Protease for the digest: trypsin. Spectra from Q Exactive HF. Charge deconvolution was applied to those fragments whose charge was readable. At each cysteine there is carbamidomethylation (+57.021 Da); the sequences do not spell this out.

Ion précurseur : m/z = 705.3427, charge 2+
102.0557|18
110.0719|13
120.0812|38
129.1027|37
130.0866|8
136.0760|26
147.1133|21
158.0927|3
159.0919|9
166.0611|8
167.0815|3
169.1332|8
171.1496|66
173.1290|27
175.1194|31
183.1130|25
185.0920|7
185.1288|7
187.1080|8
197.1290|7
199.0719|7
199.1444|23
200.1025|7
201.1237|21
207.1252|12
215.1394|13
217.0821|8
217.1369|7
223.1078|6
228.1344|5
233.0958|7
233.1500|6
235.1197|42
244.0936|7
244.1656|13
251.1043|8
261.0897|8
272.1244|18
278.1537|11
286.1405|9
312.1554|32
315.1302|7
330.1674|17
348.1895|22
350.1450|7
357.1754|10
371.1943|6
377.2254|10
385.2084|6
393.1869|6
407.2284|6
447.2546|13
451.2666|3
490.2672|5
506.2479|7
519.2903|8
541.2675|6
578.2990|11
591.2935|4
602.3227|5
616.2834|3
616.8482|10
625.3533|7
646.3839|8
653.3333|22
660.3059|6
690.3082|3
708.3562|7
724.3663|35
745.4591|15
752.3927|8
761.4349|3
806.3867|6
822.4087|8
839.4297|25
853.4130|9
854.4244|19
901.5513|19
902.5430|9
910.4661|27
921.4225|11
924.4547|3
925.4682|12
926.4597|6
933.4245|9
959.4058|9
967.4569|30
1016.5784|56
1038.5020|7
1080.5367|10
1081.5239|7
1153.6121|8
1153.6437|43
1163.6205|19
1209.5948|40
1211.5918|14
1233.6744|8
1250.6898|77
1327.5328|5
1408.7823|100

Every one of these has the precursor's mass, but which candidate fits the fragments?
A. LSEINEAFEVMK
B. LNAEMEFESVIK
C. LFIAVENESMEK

A, which is LSEINEAFEVMK. Matching b and y ions: 11 for A, 2 for B and 1 for C.

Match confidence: highly likely, 90%
Peak identities: y1+ at 147.1133, y2+ at 278.1537, y3+ at 377.2254, y5+ at 653.3333, y6+ at 724.3663, y7+ at 853.4130, y8+ at 967.4569, y9+ at 1080.5367, y10+ at 1209.5948, b2+ at 201.1237, b3+ at 330.1674, y1-H2O+ at 129.1027, y1-NH3+ at 130.0866, b2-H2O+ at 183.1130, b3-H2O+ at 312.1554, a2+ at 173.1290, internal NEA at 315.1302, internal EIN at 357.1754, immonium E at 102.0557, immonium F at 120.0812